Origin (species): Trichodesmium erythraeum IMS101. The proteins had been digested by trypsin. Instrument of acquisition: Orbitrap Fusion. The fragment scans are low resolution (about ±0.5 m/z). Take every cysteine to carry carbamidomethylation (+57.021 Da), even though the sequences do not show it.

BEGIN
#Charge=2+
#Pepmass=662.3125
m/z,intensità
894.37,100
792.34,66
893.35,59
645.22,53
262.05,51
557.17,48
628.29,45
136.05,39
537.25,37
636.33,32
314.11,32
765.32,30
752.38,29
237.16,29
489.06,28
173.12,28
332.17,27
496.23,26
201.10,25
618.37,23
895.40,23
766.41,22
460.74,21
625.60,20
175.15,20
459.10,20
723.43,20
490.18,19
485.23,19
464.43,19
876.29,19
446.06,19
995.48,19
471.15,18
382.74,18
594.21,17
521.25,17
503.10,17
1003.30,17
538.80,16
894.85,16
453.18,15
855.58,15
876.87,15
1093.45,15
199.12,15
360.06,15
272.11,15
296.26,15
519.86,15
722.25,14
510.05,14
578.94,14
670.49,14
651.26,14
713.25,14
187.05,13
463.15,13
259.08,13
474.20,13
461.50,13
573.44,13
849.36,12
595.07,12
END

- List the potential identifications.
  ETTVTFGNPDSR - almost certain

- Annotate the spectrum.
  175.15 y1, 262.05 y2, 474.20 y4, 645.22 y6, 792.34 y7, 893.35 y8, 1093.45 y10, 332.17 b3, 360.06 y3-NH3, 314.11 b3-H2O

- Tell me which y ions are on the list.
  y1, y2, y4, y6, y7, y8 and y10.